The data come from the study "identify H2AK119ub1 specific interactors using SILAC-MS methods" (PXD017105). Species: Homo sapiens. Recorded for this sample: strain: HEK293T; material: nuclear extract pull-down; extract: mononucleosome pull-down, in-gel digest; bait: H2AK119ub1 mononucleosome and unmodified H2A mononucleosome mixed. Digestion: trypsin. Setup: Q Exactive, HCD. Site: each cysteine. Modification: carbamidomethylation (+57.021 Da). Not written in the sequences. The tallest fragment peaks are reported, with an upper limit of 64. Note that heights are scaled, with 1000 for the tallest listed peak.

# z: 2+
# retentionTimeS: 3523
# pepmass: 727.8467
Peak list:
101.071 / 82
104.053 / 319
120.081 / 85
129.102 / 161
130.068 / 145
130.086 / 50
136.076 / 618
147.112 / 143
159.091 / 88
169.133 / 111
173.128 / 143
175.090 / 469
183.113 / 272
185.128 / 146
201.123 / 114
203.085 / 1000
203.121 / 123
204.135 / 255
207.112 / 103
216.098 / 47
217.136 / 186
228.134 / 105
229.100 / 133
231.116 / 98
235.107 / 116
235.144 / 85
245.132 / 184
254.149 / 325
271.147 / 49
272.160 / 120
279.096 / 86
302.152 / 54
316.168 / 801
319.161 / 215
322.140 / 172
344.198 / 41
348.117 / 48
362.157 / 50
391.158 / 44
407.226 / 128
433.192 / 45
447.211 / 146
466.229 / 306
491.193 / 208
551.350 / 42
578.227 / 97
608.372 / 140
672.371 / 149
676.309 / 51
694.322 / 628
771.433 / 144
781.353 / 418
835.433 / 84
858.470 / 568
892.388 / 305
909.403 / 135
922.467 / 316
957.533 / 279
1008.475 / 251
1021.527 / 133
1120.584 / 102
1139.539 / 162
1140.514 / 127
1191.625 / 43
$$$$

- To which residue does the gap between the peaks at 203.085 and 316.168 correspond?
  They sit 113.083 apart, and that matches leucine or isoleucine (L/I) (residue mass 113.084).

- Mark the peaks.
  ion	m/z
imm Q	101.071
imm M	104.053
imm F	120.081
y1-H2O	129.102
y1-NH3	130.086
y1	147.112
a2	175.090
int(AI)	185.128
b2	203.085
int(MV-CO)	203.121
y2	204.135
int(QS)	216.098
int(IM-CO)	217.136
int(VQ)	228.134
int(PM)	229.100
int(MV)	231.116
int(IM)	245.132
b3	316.168
y3	319.161
int(IMV)	344.198
b4	447.211
y4	466.229
int(PMFD)	491.193
y6-H2O	676.309
y6	694.322
y7	781.353
y8-NH3	892.388
y9	1008.475

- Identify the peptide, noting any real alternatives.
  MAIMVQSPMFDGK (99%)

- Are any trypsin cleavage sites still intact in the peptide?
  Count: 0.

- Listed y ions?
  y1, y2, y3, y4, y6, y7 and y9.

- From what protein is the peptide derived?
  Poly [ADP-ribose] polymerase 1 (PARP1, P09874), residues 35 to 47.

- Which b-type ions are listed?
  b2, b3 and b4.